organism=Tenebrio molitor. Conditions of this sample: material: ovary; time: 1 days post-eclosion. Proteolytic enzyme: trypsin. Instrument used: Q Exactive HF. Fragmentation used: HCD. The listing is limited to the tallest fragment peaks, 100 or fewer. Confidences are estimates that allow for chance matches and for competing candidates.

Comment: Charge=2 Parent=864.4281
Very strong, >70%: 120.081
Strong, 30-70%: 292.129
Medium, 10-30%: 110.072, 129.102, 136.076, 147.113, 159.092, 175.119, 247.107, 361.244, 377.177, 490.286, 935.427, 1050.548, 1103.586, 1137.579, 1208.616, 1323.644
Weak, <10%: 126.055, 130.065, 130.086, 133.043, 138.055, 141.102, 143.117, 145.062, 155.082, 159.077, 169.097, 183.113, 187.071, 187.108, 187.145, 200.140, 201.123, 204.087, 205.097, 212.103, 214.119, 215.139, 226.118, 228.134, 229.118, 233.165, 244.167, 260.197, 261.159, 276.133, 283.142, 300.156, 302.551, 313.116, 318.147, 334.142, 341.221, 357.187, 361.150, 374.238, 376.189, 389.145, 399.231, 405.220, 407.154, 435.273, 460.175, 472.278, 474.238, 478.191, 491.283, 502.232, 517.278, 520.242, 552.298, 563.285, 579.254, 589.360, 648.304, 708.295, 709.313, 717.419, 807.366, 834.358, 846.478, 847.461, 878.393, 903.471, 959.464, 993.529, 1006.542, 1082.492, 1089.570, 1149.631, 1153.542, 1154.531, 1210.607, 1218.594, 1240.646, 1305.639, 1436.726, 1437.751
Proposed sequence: SGFIDASGEFQVETIK
ID confidence: 0.99
Mods: none; Theoretical neutral mass: 1726.8414 Da; Precursor error: +0.2 ppm; Backbone bonds with an ion: 13 of 15; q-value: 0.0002
Explained peaks:
| m/z | ion |
|---|---|
| 120.081 | imm F |
| 129.102 | y1-H2O |
| 130.086 | y1-NH3 |
| 145.062 | b2 |
| 147.113 | y1 |
| 159.077 | internal AS |
| 187.071 | internal DA |
| 187.145 | internal TI-CO |
| 200.140 | internal QV-CO |
| 201.123 | internal ID-CO |
| 205.097 | internal GF |
| 215.139 | internal TI |
| 228.134 | internal QV |
| 229.118 | internal ID |
| 233.165 | internal FI-CO |
| 260.197 | y2 |
| 261.159 | internal FI |
| 276.133 | internal FQ |
| 292.129 | b3 |
| 300.156 | internal IDA |
| 334.142 | internal GEF |
| 361.244 | y3 |
| 376.189 | internal FID |
| 472.278 | y4-H2O |
| 490.286 | y4 |
| 502.232 | b5-H2O |
| 520.242 | b5 |
| 589.360 | y5 |
| 717.419 | y6 |
| 846.478 | y7-H2O |
| 847.461 | y7-NH3 |
| 993.529 | y8 |
| 1050.548 | y9 |
| 1137.579 | y10 |
| 1208.616 | y11 |
| 1305.639 | y12-H2O |
| 1323.644 | y12 |
| 1436.726 | y13 |
Looks chimeric with: EIRDQGSC(+57.02)GSC(+57.02)WAFGAVEAMSDR (3+), giving y1 175.119, y3 377.177, y5 579.254, y6 708.295, y7 807.366, y9 935.427, y10 1082.492